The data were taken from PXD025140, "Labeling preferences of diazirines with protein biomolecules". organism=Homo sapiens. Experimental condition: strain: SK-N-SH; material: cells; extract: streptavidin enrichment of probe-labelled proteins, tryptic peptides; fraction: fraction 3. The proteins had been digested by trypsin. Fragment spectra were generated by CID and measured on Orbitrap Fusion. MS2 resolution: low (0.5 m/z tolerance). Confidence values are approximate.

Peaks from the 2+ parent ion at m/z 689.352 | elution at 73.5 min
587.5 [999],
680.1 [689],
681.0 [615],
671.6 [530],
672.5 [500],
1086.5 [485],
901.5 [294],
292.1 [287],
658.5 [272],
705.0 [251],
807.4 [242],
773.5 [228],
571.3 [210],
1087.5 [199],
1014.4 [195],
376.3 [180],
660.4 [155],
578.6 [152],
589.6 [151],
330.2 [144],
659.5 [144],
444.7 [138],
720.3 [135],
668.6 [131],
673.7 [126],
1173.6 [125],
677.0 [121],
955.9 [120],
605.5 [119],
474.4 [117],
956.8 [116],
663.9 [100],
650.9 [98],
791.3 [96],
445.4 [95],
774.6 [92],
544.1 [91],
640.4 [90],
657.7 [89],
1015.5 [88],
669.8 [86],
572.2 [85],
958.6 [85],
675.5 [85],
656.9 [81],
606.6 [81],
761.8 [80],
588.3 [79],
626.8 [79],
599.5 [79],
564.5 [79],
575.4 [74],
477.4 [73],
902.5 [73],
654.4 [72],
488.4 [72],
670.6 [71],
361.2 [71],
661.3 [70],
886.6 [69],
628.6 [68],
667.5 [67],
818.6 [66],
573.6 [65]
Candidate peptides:
* (+229.16)-MLLADQGQSW: very high
Formula: C58[13C]4H97N14[15N]O18S
Calculated mass: 1376.6961 Da
Matched intensity: 44%
Cleavages seen: 9 of 9
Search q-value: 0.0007
Protein's organism: Homo sapiens
Measured neutral mass: 1376.689 Da
Peptide ends: one end was not made by the enzyme
Order taken from the database: none
Marked peaks:
  587.5 b3
  680.1 precursor-H2O²⁺
  1086.5 b8
  901.5 b6
  292.1 y2
  658.5 b4
  773.5 b5
  1087.5 b8+i
  659.5 b4+i
  720.3 y6
  1173.6 b9
  605.5 y5
  474.4 b2
  791.3 y7
  774.6 b5+i
  640.4 b4-H2O
  958.6 b7
  477.4 y4
  902.5 b6+i
  361.2 b1
  886.6 y8-H2O